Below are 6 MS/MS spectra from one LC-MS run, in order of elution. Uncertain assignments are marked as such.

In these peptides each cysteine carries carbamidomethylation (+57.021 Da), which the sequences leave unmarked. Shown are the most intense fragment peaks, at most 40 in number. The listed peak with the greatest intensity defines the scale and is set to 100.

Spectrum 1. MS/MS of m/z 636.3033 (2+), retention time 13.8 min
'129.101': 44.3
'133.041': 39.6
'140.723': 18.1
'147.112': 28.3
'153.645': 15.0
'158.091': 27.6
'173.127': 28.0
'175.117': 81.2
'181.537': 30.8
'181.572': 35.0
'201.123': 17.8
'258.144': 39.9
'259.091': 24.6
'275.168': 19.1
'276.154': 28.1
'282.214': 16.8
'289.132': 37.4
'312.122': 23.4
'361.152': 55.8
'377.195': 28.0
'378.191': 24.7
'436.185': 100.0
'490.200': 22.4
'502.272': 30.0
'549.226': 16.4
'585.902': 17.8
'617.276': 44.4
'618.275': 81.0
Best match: unknown

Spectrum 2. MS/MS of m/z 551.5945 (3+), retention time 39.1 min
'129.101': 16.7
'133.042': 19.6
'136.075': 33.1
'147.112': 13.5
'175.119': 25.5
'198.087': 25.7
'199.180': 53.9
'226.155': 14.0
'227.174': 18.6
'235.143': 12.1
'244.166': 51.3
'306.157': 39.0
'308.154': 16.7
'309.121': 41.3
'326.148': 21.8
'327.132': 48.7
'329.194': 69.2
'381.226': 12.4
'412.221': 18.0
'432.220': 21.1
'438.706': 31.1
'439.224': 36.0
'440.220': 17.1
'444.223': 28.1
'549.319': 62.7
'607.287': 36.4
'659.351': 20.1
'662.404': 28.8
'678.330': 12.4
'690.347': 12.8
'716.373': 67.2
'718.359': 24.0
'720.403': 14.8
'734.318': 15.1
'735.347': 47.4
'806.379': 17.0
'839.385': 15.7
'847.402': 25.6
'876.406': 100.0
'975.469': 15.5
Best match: IFRDGEEAGAYDGPR
Conf.: almost certain
Assignments:
imm(Y) 136.075
y1 175.119
y3 329.194
y4 444.223
y5 607.287
y6 678.330
b6 718.359
y7 735.347
y8 806.379
b7 847.402
b9 975.469
Apparently also in the isolation window: LLCGGGIAADR [z=2] - y4 432.220, y7 659.351, y8 716.373, y9 876.406

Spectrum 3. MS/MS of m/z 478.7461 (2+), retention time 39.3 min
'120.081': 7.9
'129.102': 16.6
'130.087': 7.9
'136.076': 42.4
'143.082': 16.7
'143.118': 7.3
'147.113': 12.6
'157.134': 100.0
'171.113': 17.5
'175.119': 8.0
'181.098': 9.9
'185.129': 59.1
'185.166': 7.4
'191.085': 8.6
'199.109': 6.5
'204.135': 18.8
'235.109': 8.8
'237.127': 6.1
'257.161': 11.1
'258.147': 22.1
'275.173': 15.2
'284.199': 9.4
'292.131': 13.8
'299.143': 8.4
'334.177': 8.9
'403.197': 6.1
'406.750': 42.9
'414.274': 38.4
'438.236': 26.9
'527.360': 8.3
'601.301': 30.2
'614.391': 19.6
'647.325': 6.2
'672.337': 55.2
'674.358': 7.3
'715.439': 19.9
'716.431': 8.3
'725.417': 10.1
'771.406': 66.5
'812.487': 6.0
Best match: LGNFSYQK
Conf.: highly likely
Assignments:
imm(F) 120.081
y1-18 129.102
y1-17 130.087
imm(Y) 136.076
a2 143.118
y1 147.113
b2 171.113
a3 257.161
y2-17 258.147
y2 275.173
y3 438.236
y5 672.337

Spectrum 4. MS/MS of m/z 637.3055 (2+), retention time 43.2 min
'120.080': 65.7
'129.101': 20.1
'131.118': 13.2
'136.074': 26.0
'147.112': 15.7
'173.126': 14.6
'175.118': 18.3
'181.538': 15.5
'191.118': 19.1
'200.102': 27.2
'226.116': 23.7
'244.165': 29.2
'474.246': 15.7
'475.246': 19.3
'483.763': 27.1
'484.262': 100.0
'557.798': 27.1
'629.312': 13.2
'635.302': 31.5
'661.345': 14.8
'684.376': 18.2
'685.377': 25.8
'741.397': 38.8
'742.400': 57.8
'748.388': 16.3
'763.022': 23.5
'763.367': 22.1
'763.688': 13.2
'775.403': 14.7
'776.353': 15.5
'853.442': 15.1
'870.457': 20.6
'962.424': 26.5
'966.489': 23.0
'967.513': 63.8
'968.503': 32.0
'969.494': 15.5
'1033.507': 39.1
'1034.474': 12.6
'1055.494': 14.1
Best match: not identified

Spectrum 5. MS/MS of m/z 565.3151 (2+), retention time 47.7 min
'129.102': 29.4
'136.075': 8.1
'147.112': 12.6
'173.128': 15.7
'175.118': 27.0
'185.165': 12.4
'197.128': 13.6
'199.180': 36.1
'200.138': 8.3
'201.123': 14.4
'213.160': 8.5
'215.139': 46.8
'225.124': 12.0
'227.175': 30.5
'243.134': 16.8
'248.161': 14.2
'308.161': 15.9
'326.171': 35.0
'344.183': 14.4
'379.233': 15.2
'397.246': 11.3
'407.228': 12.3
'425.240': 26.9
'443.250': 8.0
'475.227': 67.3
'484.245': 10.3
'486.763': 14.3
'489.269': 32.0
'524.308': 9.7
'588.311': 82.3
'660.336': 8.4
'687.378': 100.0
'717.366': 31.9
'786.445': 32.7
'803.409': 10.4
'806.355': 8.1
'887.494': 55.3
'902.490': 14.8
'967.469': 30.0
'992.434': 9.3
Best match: LLSEVQPTSR
Conf.: highly likely
Assignments:
y1 175.118
a2 199.180
b2 227.175
b4-18 425.240
b4 443.250
b5-18 524.308
y5 588.311
y6 687.378

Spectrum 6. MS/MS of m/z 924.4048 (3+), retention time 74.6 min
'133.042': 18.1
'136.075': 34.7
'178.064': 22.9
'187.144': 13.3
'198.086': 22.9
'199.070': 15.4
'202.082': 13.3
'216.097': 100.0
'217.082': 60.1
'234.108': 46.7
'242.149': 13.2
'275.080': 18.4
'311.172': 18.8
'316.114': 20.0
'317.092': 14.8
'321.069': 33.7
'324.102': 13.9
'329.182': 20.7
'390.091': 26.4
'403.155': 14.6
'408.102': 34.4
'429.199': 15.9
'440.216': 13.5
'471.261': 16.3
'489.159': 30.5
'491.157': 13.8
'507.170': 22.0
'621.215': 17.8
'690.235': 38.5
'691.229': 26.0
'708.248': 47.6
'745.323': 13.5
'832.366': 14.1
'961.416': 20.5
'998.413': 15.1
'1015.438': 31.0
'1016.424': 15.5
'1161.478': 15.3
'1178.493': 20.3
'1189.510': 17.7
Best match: CCSVNSPPLYCNSEIDAEINTLQS
Conf.: highly likely
Assignments:
a1 133.042
imm(Y) 136.075
internal-NS 202.082
y2-18 216.097
y2-17 217.082
y2 234.108
internal-LQ 242.149
internal-CN 275.080
internal-DAE 316.114
b2 321.069
internal-YC 324.102
y3-18 329.182
b3-18 390.091
b3 408.102
internal-EIDA 429.199
internal-PPLY 471.261
b4-18 489.159
internal-CNSE 491.157
b4 507.170
b5 621.215
b6-18 690.235
b6-17 691.229
b6 708.248
b9-17 998.413
b9 1015.438
b10-17 1161.478
b10 1178.493

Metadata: The sample was taken from Homo sapiens. The proteins underwent trypsin digestion. Fragmentation: HCD; instrument: Orbitrap Eclipse.